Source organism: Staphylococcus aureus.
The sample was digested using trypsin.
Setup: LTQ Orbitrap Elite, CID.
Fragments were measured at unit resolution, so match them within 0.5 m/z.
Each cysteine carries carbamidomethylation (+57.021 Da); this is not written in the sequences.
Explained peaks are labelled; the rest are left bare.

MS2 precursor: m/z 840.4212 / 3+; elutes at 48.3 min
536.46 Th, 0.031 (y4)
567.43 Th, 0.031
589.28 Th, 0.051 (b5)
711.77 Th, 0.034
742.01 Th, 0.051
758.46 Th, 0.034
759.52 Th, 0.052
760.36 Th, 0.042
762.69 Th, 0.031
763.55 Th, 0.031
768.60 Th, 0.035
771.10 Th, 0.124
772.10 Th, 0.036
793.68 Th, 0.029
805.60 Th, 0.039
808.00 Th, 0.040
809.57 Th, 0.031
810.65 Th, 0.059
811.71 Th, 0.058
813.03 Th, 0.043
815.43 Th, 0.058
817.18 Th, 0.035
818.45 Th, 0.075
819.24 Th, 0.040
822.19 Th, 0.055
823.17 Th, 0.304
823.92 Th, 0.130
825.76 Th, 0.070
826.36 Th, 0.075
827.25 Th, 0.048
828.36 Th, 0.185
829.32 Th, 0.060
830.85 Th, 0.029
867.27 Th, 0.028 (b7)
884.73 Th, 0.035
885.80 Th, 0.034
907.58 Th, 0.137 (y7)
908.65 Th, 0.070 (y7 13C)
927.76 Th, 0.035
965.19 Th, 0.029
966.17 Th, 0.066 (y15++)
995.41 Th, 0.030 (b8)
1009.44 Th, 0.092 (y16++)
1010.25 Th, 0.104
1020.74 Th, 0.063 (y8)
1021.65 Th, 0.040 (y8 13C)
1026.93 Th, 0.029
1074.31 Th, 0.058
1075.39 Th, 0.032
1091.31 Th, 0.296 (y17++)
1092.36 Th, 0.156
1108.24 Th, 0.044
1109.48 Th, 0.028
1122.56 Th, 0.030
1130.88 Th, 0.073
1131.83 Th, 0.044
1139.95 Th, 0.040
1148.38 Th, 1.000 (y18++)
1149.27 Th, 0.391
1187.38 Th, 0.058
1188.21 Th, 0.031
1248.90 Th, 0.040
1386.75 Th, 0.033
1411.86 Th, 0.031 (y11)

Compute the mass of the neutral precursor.
2518.242 Da, which is the difference m/z − 1.00728 multiplied by 3.

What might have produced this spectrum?
1) SHNYSYDQLYDLINEKYLIK: firm

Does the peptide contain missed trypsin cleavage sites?
1, C-terminal to K16.

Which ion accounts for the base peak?
The signal at m/z 1148.38 is annotated y18++: the last 18 residues (NYSYDQLYDLINEKYLIK), charge 2+.

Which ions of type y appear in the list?
y4, y7, y8, y11, y15, y16, y17 and y18.

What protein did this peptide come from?
Bifunctional autolysin (atl, P0C5Z8), residues 390 to 409; number of other genes with the same peptide: 18.